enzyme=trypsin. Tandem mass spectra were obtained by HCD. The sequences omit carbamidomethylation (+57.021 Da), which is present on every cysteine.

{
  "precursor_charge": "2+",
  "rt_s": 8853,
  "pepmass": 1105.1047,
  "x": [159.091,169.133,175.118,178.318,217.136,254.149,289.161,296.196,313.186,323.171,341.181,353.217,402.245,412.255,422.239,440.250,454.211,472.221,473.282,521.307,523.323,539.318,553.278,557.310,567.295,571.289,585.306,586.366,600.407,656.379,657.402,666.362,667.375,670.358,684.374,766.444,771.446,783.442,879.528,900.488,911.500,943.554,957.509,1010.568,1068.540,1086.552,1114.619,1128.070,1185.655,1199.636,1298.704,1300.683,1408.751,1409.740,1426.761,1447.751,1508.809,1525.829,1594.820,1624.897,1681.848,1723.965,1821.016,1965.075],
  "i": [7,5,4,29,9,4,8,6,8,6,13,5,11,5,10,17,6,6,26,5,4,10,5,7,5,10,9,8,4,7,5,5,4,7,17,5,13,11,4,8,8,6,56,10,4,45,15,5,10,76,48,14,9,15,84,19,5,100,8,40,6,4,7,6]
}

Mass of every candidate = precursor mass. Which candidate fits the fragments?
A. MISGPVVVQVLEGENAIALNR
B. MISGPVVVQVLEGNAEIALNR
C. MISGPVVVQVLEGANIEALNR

Answer: A
Looking at matched b and y ions, we get 23 for A, 21 for B and 20 for C.

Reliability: very high
Marked peaks:
mz,ion
1525.829,y14
1426.761,y13
1199.636,y11
957.509,y9
1298.704,y12
1086.552,y10
1624.897,y15
473.282,y4
684.374,b7
1409.740,y13-NH3
341.181,SGPV internal
771.446,y7
783.442,b8
402.245,y3
1010.568,b10
585.306,b6
217.136,a2
1408.751,y13-H2O
911.500,b9
900.488,y8
586.366,y5
289.161,y2
656.379,a7
557.310,a6
1821.016,y17
1965.075,y19
296.196,PVV internal
412.255,IALN internal
666.362,b7-H2O
353.217,GPVV internal
567.295,b6-H2O
1508.809,y14-NH3
657.402,y6
175.118,y1
523.323,PVVVQ internal
1723.965,y16
254.149,GPV internal
1068.540,y10-H2O